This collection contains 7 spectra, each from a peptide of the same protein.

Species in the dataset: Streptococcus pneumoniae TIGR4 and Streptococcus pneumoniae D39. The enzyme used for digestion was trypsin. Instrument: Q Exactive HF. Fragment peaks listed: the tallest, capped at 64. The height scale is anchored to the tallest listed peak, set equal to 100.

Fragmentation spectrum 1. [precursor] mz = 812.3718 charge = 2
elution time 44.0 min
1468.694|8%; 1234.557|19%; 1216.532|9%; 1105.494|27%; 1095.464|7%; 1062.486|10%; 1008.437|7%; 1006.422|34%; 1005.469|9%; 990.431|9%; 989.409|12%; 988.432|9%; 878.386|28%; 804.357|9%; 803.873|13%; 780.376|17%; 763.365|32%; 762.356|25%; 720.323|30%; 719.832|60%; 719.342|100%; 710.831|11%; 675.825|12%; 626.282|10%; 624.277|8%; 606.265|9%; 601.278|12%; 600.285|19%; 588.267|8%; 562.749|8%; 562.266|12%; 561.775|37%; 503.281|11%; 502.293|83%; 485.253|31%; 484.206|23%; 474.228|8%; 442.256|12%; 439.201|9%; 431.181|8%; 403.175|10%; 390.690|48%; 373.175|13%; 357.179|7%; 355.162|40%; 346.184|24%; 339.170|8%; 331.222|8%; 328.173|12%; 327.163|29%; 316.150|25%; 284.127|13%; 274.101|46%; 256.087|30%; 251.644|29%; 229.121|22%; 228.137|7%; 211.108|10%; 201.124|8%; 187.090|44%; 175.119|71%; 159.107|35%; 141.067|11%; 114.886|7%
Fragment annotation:
ion	m/z
y1	175.119
internal-VE-28	201.124
internal-VE-18	211.108
internal-VQ	228.137
internal-VE	229.121
b3	274.101
internal-SVE	316.150
internal-GNR	328.173
y2	331.222
b4-18	355.162
internal-EVQ	357.179
b4	373.175
internal-DSVE	431.181
y7-18^2	439.201
b5-18	484.206
y4-17	485.253
y4	502.293
y9^2	561.775
y5-17	600.285
b6	601.278
y10^2	626.282
y11^2	675.825
y12-17^2	710.831
y12^2	719.342
y6-18	762.356
y6	780.376
prec-17^2	803.873
y7-17	878.386
b9-18	989.409
y8-18	1005.469
y8-17	1006.422
y9-17	1105.494
y10-17	1234.557
Suggested sequence: ADSVEVQDYDGNRR [99%]

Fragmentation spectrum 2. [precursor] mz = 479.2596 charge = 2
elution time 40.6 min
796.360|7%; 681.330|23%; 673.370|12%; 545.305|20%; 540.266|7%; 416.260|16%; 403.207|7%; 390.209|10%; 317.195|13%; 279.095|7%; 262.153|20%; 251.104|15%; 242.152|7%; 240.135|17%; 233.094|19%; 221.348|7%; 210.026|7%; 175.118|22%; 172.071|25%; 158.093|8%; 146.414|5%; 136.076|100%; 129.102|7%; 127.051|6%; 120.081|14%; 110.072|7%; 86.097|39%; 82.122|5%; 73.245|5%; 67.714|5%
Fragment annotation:
ion	m/z
L/I immonium	86.097
y1-17	158.093
b2	172.071
y1	175.118
internal-VAA	242.152
y3	317.195
y4	416.260
y5	545.305
y6	673.370
Suggested sequence: GNIQEVAAR [99%]

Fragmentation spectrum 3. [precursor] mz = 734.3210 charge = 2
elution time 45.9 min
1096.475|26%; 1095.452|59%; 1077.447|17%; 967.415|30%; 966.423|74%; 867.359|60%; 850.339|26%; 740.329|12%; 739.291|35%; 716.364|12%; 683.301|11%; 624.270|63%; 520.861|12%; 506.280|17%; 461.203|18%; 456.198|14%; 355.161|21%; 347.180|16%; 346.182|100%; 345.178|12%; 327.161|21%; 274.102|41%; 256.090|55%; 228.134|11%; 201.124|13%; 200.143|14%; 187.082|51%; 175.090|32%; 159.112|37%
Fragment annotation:
ion	m/z
internal-VQ	228.134
b3-18	256.090
b3	274.102
y3	346.182
b4-18	355.161
y4	461.203
y5	624.270
y6	739.291
y7-17	850.339
y7	867.359
y8	966.423
y9-18	1077.447
y9	1095.452
Suggested sequence: ADSVEVQDYDGNR [99%]

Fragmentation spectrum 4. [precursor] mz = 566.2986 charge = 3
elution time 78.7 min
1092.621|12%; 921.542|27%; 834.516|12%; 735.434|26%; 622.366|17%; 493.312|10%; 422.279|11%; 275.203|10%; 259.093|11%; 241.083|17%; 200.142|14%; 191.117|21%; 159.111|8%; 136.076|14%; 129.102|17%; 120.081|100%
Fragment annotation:
ion	m/z
F immonium	120.081
y1-18	129.102
a2	191.117
internal-EE-18	241.083
internal-EE	259.093
y2	275.203
y3	422.279
y4	493.312
y5	622.366
y6	735.434
y7	834.516
y8	921.542
Suggested sequence: FAEEEGLSVLEAFKK [99%]

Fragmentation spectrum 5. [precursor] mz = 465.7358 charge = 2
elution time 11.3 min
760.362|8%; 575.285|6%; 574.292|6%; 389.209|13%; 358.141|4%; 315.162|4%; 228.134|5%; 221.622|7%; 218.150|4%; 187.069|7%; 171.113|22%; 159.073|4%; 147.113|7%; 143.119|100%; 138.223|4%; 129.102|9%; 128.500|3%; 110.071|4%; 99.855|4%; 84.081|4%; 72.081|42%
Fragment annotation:
ion	m/z
V immonium	72.081
K-17 immonium	84.081
y1-18	129.102
a2	143.119
y1	147.113
b2	171.113
y2	218.150
b3	228.134
y3-17	315.162
y4	389.209
y6	574.292
y8	760.362
Suggested sequence: AVGEANGNAK [99%]

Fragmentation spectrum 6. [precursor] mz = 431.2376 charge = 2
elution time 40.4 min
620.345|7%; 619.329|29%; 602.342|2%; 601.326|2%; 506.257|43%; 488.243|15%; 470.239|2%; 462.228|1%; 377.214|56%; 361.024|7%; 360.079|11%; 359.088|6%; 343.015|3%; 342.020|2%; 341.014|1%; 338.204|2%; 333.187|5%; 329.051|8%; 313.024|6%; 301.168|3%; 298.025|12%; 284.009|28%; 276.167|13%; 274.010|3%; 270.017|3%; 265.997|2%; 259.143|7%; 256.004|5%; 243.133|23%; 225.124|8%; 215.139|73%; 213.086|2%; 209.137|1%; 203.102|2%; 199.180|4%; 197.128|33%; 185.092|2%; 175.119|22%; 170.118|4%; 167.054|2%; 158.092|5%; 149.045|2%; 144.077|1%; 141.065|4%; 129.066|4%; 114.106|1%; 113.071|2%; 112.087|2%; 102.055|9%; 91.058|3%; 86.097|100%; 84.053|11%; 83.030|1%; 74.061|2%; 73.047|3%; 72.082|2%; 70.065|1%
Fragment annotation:
ion	m/z
T immonium	74.061
L/I immonium	86.097
a1	102.055
R-17 immonium	112.087
y1-17	158.092
y1	175.119
internal-TT-18	185.092
internal-TT	203.102
a2	215.139
b2-18	225.124
b2	243.133
y2-17	259.143
y2	276.167
y5-18^2	301.168
b3-18	338.204
y3	377.214
y4-18	488.243
y4	506.257
y5-18	601.326
Suggested sequence: ELLETTR [99%]

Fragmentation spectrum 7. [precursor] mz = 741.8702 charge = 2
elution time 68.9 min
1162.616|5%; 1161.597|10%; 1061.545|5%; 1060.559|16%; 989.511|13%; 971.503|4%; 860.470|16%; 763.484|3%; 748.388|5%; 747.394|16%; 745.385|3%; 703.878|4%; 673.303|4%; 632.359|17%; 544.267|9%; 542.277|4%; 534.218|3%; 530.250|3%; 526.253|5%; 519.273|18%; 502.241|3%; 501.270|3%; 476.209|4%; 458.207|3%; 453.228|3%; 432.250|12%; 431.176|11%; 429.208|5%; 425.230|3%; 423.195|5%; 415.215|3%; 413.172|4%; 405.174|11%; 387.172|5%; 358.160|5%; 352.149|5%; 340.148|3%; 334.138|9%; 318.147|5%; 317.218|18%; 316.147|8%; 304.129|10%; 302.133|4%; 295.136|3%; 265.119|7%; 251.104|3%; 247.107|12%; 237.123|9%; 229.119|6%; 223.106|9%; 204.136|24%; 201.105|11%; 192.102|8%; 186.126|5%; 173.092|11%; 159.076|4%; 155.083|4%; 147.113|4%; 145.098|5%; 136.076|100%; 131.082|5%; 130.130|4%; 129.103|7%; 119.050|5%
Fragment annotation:
ion	m/z
y1-18	129.103
a2	131.082
Y immonium	136.076
internal-TA-28	145.098
y1	147.113
internal-TA-18	155.083
b2	159.076
internal-TA	173.092
y2	204.136
internal-SY-28	223.106
internal-LD	229.119
internal-YT-28	237.123
internal-YT-18	247.107
internal-SY	251.104
internal-YT	265.119
internal-TAE	302.133
b3-18	304.129
y3	317.218
internal-SYT-18	334.138
internal-ELD-18	340.148
internal-SYT	352.149
internal-ELD	358.160
b4-18	405.174
y4-17	415.215
b4	423.195
internal-DLSD	431.176
y4	432.250
b5-18	476.209
y5-18	501.270
y5-17	502.241
y5	519.273
y6	632.359
y7	747.394
y8	860.470
y9-18	971.503
y9	989.511
y10	1060.559
y11	1161.597
Suggested sequence: ASYTAELDLSDIGK [99%]

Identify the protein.
Glutamine--fructose-6-phosphate aminotransferase [isomerizing] (glmS, Q97SQ9, Streptococcus pneumoniae).

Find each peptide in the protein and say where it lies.
FAEEEGLSVLEAFKK (133-147), ADSVEVQDYDGNR (216-228), ADSVEVQDYDGNRR (216-229), ASYTAELDLSDIGK (232-245), AVGEANGNAK (415-424), ELLETTR (457-463), GNIQEVAAR (529-537).

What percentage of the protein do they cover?
69 of 602 residues covered (11%).